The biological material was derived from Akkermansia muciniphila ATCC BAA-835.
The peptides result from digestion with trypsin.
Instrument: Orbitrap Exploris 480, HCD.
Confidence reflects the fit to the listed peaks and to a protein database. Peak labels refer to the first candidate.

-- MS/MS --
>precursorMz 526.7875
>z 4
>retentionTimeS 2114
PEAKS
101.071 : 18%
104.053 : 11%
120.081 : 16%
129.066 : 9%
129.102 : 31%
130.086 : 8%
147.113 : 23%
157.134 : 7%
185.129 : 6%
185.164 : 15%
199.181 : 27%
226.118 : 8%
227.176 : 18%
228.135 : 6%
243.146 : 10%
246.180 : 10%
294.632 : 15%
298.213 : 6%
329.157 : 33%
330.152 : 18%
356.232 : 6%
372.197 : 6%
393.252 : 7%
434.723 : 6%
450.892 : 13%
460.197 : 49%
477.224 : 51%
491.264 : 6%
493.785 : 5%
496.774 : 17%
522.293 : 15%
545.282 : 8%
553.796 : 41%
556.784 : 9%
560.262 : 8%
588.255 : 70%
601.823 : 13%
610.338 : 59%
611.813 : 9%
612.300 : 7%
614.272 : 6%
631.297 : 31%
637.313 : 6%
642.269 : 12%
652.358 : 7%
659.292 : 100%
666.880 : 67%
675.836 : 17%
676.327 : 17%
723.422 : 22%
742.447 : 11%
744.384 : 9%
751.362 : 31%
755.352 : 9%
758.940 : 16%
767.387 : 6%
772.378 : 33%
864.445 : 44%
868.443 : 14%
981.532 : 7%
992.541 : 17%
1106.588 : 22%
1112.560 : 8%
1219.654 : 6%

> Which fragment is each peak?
{"147.113": "y1 +K", "246.180": "y2 +V", "393.252": "y3 +F", "522.293": "y4 +E", "637.313": "y5 +D", "751.362": "y6 +N", "864.445": "y7 +I", "992.541": "y8 +K", "496.774": "y8 2+", "1106.588": "y9 +N", "553.796": "y9 2+", "610.338": "y10 2+ +L", "666.880": "y11 2+ +L", "723.422": "y12 2+ +L", "758.940": "y13 2+ +A", "329.157": "b3 +RGD", "460.197": "b4 +M", "588.255": "b5 +Q", "294.632": "b5 2+", "659.292": "b6 +A", "330.152": "b6 2+", "772.378": "b7 +L", "129.102": "y1-H2O", "130.086": "y1-NH3", "545.282": "y9-NH3 2+", "601.823": "y10-NH3 2+", "642.269": "b6-NH3", "755.352": "b7-NH3", "868.443": "b8-NH3", "434.723": "b8-NH3 2+", "491.264": "b9-NH3 2+", "560.262": "a5", "631.297": "a6", "744.384": "a7", "157.134": "AL-CO internal", "185.129": "AL internal", "199.181": "LL-CO internal", "227.176": "LL internal", "228.135": "LN internal", "243.146": "NK internal", "298.213": "ALL internal", "356.232": "LNK internal", "101.071": "imm Q", "104.053": "imm M", "120.081": "imm F"}

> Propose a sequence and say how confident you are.
#1 RGDMQALLLNKINDEFVK 0.99

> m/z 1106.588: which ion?
At m/z 1106.588: y9, corresponding to the last 9 residues (NKINDEFVK), charge 1+.